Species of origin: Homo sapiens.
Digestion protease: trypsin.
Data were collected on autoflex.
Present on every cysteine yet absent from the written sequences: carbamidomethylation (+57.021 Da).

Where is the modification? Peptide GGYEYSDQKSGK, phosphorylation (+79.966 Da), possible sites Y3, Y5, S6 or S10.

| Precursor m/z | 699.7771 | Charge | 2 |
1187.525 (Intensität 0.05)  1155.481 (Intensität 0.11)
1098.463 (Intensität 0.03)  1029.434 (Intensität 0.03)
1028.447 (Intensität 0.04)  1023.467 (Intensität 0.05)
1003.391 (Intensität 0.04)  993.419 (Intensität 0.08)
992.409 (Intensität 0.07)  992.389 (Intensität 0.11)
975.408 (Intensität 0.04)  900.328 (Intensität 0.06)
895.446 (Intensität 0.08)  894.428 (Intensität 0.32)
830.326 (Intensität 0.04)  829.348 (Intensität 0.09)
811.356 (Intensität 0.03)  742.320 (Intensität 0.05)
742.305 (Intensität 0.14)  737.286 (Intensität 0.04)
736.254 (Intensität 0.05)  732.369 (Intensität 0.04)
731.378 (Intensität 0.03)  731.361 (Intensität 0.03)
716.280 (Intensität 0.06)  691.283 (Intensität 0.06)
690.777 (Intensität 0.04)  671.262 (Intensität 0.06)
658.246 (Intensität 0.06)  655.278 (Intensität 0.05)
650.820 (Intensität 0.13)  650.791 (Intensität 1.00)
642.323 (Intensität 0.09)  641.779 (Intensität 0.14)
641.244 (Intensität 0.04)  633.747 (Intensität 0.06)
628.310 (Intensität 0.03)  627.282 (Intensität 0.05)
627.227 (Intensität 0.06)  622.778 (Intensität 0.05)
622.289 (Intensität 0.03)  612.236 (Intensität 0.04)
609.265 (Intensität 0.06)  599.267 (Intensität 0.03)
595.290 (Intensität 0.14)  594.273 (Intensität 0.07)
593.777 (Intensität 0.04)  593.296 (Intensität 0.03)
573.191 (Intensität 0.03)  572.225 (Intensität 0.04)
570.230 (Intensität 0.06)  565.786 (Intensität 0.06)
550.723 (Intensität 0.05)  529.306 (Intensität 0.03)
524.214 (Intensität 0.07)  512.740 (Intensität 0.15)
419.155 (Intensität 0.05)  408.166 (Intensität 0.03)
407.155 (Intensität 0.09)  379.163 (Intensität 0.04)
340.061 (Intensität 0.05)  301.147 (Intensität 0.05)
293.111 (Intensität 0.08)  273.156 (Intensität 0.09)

The position is S10, as in GGYEYSDQKS(+79.97)GK. Modification at S10 explains y5 at 627.282, y6 at 742.320 and b8 at 900.328; modification at S6 does not. Judged by b5 at 570.230, y7 at 829.348 and b8 at 900.328, the fit is to S10 and not to Y5. Placement on S10 fits b4 at 407.155, y7 at 829.348 and y8 at 992.409; placement on Y3 does not.

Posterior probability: 99%
Fragment matches: 273.156: y3-H3PO4, 293.111: YE internal, 379.163: a4, 407.155: b4, 529.306: y5-H3PO4, 570.230: b5, 593.777: y10-H3PO4 2+, 609.265: y5-H2O, 622.289: y11-H3PO4 2+, 627.282: y5, 633.747: y10-H2O 2+, 650.791: precursor-H3PO4 2+, 671.262: y11 2+, 690.777: precursor-H2O 2+, 691.283: precursor-NH3 2+, 731.361: y7-H3PO4, 742.320: y6, 829.348: y7, 894.428: y8-H3PO4, 900.328: b8, 992.409: y8, 993.419: y8 13C, 1023.467: y9-H3PO4, 1028.447: b9